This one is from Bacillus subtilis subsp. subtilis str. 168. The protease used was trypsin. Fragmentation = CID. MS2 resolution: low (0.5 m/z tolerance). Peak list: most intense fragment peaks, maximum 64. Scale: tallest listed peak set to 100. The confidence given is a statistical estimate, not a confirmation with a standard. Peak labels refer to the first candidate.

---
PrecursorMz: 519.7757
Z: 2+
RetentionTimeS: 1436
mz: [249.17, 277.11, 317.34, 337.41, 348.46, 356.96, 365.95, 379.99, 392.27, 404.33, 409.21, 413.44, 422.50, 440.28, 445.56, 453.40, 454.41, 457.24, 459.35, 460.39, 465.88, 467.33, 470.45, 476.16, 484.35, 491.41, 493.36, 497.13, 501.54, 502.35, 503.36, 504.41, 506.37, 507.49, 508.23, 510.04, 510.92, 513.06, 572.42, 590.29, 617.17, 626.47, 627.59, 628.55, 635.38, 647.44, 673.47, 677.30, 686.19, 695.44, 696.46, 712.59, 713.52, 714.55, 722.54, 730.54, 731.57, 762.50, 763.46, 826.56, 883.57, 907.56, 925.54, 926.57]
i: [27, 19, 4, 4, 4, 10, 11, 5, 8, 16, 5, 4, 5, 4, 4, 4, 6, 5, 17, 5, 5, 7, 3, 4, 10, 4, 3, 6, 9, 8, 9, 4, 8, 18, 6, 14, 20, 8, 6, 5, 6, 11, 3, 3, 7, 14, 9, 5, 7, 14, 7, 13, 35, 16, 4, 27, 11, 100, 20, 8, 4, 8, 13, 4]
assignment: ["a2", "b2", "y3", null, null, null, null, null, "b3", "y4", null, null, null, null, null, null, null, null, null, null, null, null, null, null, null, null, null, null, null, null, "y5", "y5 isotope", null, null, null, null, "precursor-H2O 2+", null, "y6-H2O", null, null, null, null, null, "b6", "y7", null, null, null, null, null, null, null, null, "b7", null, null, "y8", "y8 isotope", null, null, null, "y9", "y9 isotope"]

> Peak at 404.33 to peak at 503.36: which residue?
Delta = 99.03; match: valine (V) (residue mass 99.07).

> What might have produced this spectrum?
IYDGSVSGKL [99%]

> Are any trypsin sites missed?
Cleavage was missed after K9, for a total of 1.

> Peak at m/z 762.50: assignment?
m/z 762.50 = y8; the last 8 residues (DGSVSGKL), charge 1+.